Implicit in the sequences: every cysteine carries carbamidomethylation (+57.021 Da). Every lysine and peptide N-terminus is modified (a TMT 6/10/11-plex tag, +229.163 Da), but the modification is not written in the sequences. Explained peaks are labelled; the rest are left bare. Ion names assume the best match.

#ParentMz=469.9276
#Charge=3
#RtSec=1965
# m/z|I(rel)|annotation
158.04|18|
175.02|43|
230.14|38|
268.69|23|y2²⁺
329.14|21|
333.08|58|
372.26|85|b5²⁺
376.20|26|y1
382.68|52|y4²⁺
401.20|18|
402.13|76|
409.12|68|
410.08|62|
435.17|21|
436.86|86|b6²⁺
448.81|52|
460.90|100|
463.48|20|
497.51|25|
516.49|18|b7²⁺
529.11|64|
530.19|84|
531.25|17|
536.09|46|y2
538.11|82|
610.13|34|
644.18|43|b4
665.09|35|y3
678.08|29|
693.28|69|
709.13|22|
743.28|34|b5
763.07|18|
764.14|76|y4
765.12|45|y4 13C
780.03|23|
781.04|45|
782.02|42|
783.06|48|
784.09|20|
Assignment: QNTAVECK
Assignment confidence: 90%
Close rivals: -
Modified residues: only the fixed ones | Calculated monoisotopic mass: 1406.7593 Da | Error: +1.2 ppm | Bond coverage: 4 of 7 | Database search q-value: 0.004

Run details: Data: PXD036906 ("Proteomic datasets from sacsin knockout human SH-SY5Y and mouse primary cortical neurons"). The sample was sourced from Mus musculus. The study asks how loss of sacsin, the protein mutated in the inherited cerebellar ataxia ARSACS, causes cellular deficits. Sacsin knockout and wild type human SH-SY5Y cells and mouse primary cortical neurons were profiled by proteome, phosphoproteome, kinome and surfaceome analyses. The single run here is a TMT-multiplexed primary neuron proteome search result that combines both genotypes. Protease used: trypsin. Fragmented using CID. Fragment masses are of low resolution, good to about 0.5 m/z.